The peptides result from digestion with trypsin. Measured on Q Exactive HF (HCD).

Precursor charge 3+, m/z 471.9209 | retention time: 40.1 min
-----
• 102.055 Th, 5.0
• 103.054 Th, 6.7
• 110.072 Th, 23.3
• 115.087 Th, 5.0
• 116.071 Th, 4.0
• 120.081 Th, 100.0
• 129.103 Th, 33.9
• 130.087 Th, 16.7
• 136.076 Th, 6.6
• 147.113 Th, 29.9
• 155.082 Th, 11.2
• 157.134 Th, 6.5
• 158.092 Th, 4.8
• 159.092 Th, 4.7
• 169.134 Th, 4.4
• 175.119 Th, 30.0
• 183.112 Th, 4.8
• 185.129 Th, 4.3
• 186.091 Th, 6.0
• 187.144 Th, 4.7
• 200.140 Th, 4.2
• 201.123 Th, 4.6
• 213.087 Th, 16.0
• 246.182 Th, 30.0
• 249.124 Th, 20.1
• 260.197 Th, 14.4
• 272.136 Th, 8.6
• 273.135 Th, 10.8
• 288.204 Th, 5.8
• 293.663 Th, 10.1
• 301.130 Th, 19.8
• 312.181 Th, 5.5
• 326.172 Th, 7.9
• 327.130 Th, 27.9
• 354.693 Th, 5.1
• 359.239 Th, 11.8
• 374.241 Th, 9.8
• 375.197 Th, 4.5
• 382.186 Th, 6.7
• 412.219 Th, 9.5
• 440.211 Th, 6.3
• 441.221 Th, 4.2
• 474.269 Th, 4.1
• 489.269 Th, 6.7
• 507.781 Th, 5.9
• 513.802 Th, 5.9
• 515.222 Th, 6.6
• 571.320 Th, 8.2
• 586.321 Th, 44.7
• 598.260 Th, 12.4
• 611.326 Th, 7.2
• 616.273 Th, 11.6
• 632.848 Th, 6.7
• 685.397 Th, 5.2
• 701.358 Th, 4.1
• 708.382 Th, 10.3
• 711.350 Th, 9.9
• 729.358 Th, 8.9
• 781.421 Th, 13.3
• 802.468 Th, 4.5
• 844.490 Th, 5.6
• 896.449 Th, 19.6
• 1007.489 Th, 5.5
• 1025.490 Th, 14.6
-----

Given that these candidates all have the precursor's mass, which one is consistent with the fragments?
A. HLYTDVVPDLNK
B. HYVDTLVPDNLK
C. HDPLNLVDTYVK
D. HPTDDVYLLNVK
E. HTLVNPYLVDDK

B

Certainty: high, 99%
Marked peaks: immonium H 110.072, y1-H2O+ 129.103, y1-NH3+ 130.087, immonium Y 136.076, y1+ 147.113, y2+ 260.197, a2+ 273.135, y5++ 293.663, b2+ 301.130, internal PDN 327.130, y3+ 374.241, b3-H2O+ 382.186, y4+ 489.269, y9++ 507.781, b4+ 515.222, y5+ 586.321, b5-H2O+ 598.260, b5+ 616.273, y6+ 685.397, a6+ 701.358, b6-H2O+ 711.350, b6+ 729.358